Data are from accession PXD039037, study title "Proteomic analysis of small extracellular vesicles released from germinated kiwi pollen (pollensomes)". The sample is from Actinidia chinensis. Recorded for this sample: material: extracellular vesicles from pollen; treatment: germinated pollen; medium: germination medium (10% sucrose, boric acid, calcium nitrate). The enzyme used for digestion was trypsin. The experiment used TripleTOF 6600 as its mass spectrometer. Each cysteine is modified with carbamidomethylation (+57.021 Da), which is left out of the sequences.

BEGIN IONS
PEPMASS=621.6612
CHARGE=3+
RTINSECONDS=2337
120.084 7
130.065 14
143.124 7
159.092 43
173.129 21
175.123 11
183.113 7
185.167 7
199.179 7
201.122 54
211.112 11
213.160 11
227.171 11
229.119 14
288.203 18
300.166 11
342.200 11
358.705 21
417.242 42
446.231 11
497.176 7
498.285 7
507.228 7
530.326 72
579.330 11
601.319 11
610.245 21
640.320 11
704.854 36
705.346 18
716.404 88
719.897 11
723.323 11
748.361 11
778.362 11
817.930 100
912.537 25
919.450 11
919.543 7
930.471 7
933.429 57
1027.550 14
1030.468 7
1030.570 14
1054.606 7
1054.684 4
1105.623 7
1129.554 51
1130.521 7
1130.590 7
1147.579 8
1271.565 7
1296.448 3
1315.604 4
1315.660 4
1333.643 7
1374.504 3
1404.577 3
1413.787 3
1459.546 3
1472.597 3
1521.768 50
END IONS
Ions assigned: W immonium at 159.092, a2 at 201.122, b2-18 at 211.112, internal VL at 213.160, b2 at 229.119, y2 at 288.203, b3 at 342.200, y5^2+ at 358.705, y3 at 417.242, y4 at 530.326, y10^2+ at 640.320, y11^2+ at 704.854, y5 at 716.404, y13^2+ at 817.930, y7 at 912.537, b8-18 at 933.429, y8 at 1027.550, b9-18 at 1030.468, b10-18 at 1129.554, b10 at 1147.579, b11 at 1333.643, y12 at 1521.768
Sequences that fit:
1. EVLLEDHDPVWLELR | high, 99%
Modifications: none
Precursor mass error: +2.3 ppm
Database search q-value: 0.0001
Source protein: Protein transport Sec1a like (CEY00_Acc07655, A0A2R6RCQ7)
Protein positions: 308-322
Taxon: Actinidia chinensis